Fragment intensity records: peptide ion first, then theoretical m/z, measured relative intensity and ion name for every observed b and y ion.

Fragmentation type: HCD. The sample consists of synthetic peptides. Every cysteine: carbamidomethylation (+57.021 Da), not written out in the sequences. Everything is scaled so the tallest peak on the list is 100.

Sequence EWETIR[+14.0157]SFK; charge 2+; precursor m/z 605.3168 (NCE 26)
147.113 (22) y1; 294.181 (7) y2; 316.129 (26) b2; 381.213 (12) y3;
383.235 (11) y6 2+; 445.172 (8) b3; 447.756 (20) y7 2+; 540.795 (67) y8 2+;
546.219 (2) b4; 551.330 (26) y4; 664.414 (23) y5; 765.462 (67) y6;
829.420 (6) b6; 894.504 (100) y7; 916.452 (8) b7; 1063.521 (25) b8;
1080.584 (1) y8

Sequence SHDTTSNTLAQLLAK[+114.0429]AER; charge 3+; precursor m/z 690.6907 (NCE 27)
175.119 (11) y1; 225.098 (15) b2; 304.162 (9) y2; 340.125 (6) b3;
375.199 (23) y3; 401.233 (13) y6 2+; 422.675 (23) b8 2+; 457.775 (8) y7 2+;
479.217 (21) b9 2+; 514.736 (31) b10 2+; 521.804 (3) y8 2+; 542.221 (4) b5;
557.322 (7) y9 2+; 578.765 (23) b11 2+; 617.337 (38) y4; 635.307 (27) b12 2+;
688.374 (90) y5; 691.849 (6) b13 2+; 743.295 (10) b7; 801.458 (100) y6;
844.343 (41) b8; 914.542 (53) y7; 923.487 (7) y16 2+; 957.427 (19) b9;
1028.464 (25) b10; 1042.600 (45) y8; 1113.637 (37) y9; 1156.523 (25) b11;
1226.722 (5) y10; 1269.607 (10) b12; 1453.728 (4) b14

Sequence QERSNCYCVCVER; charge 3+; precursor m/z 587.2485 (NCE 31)
175.119 (27) y1; 258.108 (2) b2; 282.134 (7) y4 2+; 304.162 (11) y2;
308.146 (10) b5 2+; 331.668 (3) y5 2+; 388.161 (16) b6 2+; 403.230 (19) y3;
411.683 (6) y6 2+; 414.210 (2) b3; 469.693 (6) b7 2+; 549.708 (3) b8 2+;
563.261 (100) y4; 573.230 (2) y8 2+; 599.242 (5) b9 2+; 615.284 (14) b5;
662.329 (86) y5; 751.818 (9) y11 2+; 775.315 (30) b6; 816.340 (7) y12 2+;
822.360 (87) y6; 938.378 (17) b7; 985.423 (19) y7; 1098.409 (7) b8;
1197.478 (2) b9

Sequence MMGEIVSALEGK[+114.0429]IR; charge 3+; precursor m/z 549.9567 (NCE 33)
175.119 (8) y1; 263.088 (10) b2; 288.203 (8) y2; 294.185 (2) y4 2+;
320.110 (4) b3; 415.248 (6) y6 2+; 449.152 (11) b4; 494.283 (1) y8 2+;
530.341 (8) y3; 543.817 (4) y9 2+; 562.236 (11) b5; 587.362 (94) y4;
661.305 (5) b6; 693.391 (2) y12 2+; 716.405 (100) y5; 748.337 (3) b7;
819.374 (6) b8; 829.489 (44) y6; 900.526 (23) y7; 932.458 (1) b9;
987.558 (64) y8; 1086.627 (21) y9

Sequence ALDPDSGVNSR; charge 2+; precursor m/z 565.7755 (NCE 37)
175.119 (9) y1; 185.128 (59) b2; 262.151 (6) y2; 300.155 (18) b3;
376.194 (18) y3; 416.201 (41) y8 2+; 473.715 (2) y9 2+; 475.262 (9) y4;
532.284 (28) y5; 619.316 (100) y6; 734.343 (52) y7; 831.396 (95) y8;
946.422 (15) y9

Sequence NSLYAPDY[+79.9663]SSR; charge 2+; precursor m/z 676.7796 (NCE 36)
175.119 (13) y1; 202.082 (27) b2; 262.151 (4) y2; 315.166 (49) b3;
349.183 (4) y3; 402.650 (23) y6 2+; 438.168 (2) y7 2+; 478.230 (2) b4;
592.213 (33) y4; 707.240 (10) y5; 804.292 (100) y6; 875.329 (59) y7;
1038.393 (54) y8; 1151.477 (6) y9